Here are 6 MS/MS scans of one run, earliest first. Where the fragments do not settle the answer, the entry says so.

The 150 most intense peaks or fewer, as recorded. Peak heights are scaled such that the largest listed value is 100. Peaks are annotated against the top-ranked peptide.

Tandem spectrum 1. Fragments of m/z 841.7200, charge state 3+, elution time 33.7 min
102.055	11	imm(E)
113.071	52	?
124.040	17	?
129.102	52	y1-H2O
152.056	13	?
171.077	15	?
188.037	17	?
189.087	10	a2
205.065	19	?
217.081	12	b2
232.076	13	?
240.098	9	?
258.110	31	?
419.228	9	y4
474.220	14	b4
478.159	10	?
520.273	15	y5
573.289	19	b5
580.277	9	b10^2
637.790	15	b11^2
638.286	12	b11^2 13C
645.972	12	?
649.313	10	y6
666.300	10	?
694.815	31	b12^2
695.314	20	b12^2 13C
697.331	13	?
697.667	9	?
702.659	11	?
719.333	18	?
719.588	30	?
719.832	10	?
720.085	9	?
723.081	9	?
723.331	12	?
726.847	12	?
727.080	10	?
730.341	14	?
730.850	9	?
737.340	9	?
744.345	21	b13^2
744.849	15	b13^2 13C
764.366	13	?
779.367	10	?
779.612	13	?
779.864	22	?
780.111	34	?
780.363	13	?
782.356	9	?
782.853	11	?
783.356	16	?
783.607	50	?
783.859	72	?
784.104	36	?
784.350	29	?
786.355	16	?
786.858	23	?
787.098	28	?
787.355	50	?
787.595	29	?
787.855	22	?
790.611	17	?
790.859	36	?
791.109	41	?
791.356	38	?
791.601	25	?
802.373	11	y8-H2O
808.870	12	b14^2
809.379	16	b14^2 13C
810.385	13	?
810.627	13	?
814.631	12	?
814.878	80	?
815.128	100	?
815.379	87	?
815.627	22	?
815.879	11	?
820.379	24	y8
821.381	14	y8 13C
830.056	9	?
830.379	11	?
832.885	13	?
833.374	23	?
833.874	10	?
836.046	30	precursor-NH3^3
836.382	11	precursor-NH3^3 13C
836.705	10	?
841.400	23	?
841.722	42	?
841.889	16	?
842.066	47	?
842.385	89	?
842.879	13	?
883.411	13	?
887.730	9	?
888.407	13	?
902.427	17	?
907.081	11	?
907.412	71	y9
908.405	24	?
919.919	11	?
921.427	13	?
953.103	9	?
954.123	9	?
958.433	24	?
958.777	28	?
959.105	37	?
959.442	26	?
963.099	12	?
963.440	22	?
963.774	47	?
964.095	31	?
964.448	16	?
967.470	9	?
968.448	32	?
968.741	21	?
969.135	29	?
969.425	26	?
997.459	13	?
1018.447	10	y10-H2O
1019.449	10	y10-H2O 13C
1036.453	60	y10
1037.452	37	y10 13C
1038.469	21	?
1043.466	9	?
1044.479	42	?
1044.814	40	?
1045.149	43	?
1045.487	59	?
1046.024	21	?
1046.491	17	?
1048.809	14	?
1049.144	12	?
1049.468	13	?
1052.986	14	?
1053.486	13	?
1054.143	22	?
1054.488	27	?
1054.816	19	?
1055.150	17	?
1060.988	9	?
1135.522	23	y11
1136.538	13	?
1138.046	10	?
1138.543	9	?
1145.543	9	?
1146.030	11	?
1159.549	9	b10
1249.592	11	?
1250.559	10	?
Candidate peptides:
- SEKEVKAEEEN[+0.9840]NVESGNETGNTK (confidence 80%)
- SEKEVKAEEENN[+0.9840]VESGNETGNTK (confidence 15%)
Localization is not certain.

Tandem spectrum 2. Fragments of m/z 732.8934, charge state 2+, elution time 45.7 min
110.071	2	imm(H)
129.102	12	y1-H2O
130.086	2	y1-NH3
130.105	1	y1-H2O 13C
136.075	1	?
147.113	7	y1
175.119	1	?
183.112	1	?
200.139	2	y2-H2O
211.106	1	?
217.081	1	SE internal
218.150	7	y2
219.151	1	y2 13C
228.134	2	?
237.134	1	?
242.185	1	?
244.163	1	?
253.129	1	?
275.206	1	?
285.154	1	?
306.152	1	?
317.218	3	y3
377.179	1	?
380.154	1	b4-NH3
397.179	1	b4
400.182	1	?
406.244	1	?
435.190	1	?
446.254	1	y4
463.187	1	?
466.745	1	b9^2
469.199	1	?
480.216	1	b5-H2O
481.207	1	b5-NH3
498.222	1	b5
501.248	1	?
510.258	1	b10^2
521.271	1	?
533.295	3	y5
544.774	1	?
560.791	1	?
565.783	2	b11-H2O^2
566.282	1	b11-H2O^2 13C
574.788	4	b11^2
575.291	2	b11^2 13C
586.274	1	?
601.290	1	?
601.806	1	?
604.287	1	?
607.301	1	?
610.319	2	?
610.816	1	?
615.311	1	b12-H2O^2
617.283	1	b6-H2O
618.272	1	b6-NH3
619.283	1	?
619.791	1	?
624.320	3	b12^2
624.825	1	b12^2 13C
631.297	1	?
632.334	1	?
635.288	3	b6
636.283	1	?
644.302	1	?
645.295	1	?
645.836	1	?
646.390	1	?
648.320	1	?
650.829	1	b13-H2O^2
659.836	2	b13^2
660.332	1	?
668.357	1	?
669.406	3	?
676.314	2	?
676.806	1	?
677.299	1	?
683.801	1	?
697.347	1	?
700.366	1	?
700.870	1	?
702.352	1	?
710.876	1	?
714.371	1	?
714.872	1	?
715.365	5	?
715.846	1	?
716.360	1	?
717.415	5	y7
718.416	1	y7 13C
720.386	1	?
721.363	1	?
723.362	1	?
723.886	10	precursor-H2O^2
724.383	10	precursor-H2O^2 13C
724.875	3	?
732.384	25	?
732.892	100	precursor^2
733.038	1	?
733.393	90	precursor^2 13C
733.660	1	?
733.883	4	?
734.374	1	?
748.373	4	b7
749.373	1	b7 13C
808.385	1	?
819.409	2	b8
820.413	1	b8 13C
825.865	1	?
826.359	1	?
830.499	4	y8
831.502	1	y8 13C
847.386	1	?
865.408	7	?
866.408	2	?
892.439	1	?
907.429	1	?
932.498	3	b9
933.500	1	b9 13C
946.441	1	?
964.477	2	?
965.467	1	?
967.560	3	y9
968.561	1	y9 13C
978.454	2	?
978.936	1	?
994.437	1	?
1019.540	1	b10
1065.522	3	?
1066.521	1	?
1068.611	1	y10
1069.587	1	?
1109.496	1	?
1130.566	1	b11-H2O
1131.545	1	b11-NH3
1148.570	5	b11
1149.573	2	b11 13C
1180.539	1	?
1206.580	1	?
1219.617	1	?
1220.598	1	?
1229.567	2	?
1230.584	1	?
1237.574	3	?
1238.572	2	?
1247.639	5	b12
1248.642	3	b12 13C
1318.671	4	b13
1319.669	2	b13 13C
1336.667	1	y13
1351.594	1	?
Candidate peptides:
- KN[-17.0265]GNTHLALSEVAK (confidence 35%)
- KNGN[-17.0265]THLALSEVAK (confidence 35%)
Localization is not certain.

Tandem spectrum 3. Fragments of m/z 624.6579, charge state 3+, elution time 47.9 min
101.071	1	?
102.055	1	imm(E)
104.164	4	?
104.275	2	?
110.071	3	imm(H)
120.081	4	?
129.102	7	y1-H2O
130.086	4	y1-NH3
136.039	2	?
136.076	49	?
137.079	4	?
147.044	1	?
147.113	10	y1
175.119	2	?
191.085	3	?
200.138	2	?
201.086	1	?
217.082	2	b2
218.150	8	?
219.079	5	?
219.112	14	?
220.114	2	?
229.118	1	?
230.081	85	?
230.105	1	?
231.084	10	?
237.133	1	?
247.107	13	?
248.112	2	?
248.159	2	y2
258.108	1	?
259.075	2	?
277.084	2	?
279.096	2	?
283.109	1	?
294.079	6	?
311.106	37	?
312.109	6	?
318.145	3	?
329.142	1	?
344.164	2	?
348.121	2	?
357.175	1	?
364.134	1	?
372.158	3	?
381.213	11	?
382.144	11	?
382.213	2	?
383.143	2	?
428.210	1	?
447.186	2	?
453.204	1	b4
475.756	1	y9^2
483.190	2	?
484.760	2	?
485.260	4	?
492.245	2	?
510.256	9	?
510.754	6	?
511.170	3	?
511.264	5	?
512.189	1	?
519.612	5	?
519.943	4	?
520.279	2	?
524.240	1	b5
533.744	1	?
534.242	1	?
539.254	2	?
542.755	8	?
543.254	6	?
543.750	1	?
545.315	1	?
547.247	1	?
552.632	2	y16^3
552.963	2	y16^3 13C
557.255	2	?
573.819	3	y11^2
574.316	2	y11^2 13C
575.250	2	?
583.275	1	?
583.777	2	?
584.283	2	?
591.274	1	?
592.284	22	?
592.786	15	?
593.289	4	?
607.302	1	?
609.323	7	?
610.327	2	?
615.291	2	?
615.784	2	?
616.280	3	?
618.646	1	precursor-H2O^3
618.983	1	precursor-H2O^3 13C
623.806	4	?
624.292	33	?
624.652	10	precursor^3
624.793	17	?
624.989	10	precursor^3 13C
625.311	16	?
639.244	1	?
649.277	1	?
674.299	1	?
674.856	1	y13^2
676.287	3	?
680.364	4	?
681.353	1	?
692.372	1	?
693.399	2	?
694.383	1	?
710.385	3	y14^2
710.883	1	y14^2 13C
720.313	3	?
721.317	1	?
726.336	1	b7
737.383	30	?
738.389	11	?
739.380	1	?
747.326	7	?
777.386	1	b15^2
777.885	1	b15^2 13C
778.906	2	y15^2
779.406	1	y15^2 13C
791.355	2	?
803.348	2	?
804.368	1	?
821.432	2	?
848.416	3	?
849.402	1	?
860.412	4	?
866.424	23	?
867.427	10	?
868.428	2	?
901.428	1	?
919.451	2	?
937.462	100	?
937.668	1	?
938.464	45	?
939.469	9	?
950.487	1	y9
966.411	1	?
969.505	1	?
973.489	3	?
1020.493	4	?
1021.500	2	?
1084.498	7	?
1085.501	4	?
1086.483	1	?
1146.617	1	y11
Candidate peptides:
- SEVHATTPVLD[-18.0106]HVNAATK (confidence 35%)

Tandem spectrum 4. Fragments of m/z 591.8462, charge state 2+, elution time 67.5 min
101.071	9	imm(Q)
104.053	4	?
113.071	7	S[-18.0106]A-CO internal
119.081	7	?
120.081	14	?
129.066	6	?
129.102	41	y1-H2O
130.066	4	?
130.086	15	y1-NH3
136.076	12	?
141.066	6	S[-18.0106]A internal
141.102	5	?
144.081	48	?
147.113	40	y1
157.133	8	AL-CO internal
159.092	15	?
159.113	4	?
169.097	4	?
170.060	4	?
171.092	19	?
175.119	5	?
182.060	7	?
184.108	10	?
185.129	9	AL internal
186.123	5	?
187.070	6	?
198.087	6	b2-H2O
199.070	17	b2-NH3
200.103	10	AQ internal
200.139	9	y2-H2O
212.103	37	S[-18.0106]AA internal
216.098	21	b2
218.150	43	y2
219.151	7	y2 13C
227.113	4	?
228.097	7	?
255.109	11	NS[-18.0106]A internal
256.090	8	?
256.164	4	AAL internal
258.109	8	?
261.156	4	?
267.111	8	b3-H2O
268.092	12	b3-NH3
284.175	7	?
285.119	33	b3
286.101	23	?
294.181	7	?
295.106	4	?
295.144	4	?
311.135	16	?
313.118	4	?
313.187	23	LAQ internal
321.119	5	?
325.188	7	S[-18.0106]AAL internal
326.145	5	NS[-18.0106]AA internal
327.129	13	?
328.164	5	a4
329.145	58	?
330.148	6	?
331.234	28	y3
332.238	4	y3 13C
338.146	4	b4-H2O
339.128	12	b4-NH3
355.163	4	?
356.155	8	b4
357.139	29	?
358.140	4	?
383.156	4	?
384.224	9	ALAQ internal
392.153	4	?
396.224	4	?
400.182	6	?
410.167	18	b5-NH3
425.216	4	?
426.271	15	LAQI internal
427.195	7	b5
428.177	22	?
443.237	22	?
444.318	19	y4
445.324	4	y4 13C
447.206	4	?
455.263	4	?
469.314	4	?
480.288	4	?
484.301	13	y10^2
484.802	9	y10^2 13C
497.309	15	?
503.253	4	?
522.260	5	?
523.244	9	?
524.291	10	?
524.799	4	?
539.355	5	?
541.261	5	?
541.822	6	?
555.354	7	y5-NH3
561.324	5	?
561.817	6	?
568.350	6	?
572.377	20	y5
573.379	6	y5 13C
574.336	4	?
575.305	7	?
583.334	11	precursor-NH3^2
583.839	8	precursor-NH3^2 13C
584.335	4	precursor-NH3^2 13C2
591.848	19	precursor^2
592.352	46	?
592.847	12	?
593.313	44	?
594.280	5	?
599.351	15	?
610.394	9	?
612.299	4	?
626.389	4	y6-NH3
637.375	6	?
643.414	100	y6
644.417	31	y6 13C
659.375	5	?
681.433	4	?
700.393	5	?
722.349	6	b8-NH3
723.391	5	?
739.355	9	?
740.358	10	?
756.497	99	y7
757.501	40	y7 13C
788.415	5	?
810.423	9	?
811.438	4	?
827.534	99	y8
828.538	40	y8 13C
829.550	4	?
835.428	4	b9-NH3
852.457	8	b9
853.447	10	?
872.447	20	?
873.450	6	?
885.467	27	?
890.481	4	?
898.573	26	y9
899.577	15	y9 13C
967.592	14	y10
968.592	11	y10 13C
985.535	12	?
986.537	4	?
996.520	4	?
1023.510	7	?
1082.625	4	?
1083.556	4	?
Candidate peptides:
- TNS[-18.0106]AALAQILAK (confidence 90%)
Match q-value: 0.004
Order taken from the database: T1-N2

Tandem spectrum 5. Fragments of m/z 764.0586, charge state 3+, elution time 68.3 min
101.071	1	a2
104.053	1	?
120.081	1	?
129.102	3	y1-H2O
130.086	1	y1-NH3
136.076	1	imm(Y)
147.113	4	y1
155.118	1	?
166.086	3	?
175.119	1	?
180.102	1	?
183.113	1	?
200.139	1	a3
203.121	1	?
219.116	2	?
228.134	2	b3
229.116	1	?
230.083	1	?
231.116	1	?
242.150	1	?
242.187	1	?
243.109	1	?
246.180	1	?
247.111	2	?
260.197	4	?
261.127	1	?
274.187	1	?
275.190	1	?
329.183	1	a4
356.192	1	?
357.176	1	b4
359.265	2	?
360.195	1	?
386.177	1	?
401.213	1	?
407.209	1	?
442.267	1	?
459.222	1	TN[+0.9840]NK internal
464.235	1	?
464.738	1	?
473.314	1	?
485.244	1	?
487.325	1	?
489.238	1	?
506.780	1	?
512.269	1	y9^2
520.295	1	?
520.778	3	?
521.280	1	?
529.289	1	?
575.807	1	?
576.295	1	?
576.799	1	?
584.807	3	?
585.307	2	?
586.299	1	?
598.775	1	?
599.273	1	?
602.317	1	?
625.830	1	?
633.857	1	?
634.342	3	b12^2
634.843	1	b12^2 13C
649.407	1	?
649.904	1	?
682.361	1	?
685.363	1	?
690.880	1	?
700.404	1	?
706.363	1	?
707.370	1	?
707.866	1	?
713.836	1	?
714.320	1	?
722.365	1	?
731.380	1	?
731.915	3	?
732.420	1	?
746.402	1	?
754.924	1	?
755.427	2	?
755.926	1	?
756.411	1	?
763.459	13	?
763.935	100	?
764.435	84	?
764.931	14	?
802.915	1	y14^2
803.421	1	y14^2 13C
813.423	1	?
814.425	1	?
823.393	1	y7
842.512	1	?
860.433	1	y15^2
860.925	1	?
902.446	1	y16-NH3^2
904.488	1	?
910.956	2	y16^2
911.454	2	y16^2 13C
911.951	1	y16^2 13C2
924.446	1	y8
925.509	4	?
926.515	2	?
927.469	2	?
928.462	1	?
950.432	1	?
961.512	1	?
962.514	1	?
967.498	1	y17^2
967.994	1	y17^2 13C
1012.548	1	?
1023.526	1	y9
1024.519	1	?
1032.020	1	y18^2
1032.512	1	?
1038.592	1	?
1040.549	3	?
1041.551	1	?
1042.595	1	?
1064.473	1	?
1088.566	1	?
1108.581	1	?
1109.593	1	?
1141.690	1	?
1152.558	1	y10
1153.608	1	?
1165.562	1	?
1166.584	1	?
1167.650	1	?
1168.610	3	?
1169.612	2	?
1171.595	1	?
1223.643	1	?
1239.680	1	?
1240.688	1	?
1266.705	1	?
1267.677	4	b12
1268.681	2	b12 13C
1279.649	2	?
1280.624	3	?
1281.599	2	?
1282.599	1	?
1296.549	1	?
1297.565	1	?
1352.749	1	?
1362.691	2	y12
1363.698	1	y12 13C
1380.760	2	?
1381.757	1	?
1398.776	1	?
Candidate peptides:
- AGVEITN[+0.9840]NKPIEVTGYNINDK (confidence 90%)
- AGVEITNN[+0.9840]KPIEVTGYNINDK (confidence 10%)
Localization is not certain.
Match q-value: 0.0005
Order taken from the database: A1-V3, N8-K9, P10-I11, G15-D20

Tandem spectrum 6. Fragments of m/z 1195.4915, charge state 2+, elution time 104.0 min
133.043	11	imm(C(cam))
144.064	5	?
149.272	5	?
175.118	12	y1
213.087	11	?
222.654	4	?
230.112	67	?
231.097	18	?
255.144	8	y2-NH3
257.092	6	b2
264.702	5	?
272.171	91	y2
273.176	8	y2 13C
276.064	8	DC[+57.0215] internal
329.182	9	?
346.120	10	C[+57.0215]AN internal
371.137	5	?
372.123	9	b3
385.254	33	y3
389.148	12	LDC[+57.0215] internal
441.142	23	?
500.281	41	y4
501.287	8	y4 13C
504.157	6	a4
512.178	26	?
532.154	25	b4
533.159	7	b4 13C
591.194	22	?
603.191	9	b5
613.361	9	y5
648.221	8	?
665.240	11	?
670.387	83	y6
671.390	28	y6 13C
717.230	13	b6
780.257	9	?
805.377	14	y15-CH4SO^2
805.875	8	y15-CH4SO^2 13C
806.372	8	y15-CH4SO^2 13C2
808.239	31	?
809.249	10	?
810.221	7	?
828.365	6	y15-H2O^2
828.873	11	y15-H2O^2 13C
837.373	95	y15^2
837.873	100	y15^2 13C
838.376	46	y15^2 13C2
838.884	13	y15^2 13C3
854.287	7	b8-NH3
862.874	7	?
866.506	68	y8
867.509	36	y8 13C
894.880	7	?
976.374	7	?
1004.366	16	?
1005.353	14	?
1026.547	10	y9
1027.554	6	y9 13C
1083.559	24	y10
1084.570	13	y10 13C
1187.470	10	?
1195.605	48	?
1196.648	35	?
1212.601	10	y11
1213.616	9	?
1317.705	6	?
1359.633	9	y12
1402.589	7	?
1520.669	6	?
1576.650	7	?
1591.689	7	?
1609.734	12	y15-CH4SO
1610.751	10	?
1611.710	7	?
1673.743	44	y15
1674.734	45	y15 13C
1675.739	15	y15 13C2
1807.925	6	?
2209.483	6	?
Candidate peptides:
- C[+39.9949]LDC[+57.0215]ANPGC[+57.0215]M[+15.9949]EGC[+57.0215]PVGIDIPR (confidence 75%)

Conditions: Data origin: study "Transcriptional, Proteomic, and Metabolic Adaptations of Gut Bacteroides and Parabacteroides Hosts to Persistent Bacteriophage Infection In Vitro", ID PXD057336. Enzymatic digestion was performed using trypsin. MS/MS on Orbitrap Exploris 480, fragmentation by HCD.